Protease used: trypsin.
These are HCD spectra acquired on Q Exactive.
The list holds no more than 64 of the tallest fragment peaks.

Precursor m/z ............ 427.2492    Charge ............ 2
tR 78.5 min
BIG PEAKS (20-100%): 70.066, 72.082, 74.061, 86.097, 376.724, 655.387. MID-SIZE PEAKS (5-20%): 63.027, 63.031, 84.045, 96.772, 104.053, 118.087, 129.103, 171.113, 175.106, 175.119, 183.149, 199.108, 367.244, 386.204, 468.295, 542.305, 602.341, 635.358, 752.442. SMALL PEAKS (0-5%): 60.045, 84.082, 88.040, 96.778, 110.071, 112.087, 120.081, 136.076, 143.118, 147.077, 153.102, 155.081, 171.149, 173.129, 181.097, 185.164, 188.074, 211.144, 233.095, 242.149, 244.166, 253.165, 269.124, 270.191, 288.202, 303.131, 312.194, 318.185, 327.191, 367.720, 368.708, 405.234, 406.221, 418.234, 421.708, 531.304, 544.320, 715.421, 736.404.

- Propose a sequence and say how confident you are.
    TPLRPGGGV (firm, 98%)

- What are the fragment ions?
    118.087 y1
  175.106 y2
  386.204 y5
  542.305 y6
  655.387 y7
  752.442 y8
  376.724 y8++
  199.108 b2
  312.194 b3
  468.295 b4
  736.404 b8
  368.708 b8++
  181.097 b2-H2O
  74.061 a1
  171.113 a2
  155.081 int PG
  183.149 int PL-CO
  211.144 int PL
  269.124 int PGGG
  270.191 int LR
  367.244 int PLR
  70.066 immonium P
  72.082 immonium V
  86.097 immonium L/I
  112.087 immonium R-NH3